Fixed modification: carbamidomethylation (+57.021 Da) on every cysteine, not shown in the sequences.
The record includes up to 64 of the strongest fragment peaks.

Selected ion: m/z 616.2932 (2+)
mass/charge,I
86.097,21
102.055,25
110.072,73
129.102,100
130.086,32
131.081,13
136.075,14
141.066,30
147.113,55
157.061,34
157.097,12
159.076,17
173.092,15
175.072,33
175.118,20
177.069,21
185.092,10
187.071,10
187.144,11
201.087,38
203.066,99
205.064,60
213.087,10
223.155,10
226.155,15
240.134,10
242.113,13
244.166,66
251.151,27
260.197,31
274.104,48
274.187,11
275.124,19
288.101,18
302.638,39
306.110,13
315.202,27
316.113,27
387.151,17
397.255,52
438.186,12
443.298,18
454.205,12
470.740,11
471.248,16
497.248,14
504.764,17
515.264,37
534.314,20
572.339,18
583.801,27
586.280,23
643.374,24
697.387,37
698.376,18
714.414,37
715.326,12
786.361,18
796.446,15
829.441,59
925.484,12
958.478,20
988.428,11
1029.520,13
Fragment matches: y1-H2O at 129.102, b2 at 203.066, y2 at 244.166, y8 at 829.441, y1 at 147.113, b3 at 274.104, y7 at 714.414, y7-NH3 at 697.387, y10++ at 515.264, a2 at 175.072, y1-NH3 at 130.086, y3 at 315.202, DAE internal at 316.113, imm. E at 102.055, y6 at 643.374, y9 at 958.478, y4 at 443.298, y5 at 572.339, AEDA internal at 387.151, y2-H2O at 226.155, y10 at 1029.520, y9-H2O++ at 470.740, b10 at 988.428
Peptide: SDAEDAAEKAPK
Confidence: high
Monoisotopic mass: 1230.5728 Da; Bond coverage: 10 of 11; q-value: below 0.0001; Species: Echinococcus multilocularis; Measured neutral mass: 1230.572 Da; Order not shown by the fragments: S1-D2

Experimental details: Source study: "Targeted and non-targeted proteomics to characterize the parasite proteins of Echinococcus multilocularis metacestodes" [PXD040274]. Sample: Echinococcus multilocularis. Sample conditions: material: metacestode vesicle tissue; method: nanoLC C18, Q Exactive, data-dependent label-free. The protease here was trypsin. MS2 fragmentation method: HCD.